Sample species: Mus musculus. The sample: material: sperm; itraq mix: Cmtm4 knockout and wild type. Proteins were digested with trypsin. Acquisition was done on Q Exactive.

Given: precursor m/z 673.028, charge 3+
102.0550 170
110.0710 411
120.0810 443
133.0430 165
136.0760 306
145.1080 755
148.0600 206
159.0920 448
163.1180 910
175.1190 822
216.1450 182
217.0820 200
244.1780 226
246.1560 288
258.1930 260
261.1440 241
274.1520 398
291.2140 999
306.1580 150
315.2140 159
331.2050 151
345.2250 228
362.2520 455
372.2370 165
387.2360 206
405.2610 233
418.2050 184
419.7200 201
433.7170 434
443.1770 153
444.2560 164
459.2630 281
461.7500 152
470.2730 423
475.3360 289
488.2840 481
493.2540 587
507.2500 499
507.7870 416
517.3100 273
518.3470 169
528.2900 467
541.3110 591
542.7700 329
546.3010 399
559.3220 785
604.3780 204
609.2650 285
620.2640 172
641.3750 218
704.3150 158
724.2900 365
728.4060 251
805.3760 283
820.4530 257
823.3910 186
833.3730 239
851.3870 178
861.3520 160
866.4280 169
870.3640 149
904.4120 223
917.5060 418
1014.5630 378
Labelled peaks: 291.21: y1 +K[+144.1021], 362.25: y2 +A, 475.34: y3 +L, 604.38: y4 +E, 820.45: y6 +SE, 917.51: y7 +P, 1014.56: y8 +P, 507.79: y8^2, 216.15: b1 +[+144.1021]-A, 315.21: b2 +V, 372.24: b3 +G, 459.26: b4 +S, 546.30: b5 +S, 345.23: y2-NH3, 528.29: b5-H2O, 641.38: b6-H2O, 728.41: b7-H2O, 443.18: int. PSEE, 102.06: imm(E), 145.11: intact tag
Interpretation: [+144.1021]-AVGSSLSEQPPSEELAK[+144.1021]
Certainty: 0.99
Other possibilities: none in contention
Modifications: an iTRAQ 4-plex tag on the N-terminus and an iTRAQ 4-plex tag on K17 | Formula: C81[13C]6H145N21[15N]2O31 | Calculated mass: 2016.0619 Da | Share of listed intensity explained: 33% | Cleavages seen: 12 of 16 | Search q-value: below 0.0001 | Measured neutral mass: 2016.062 Da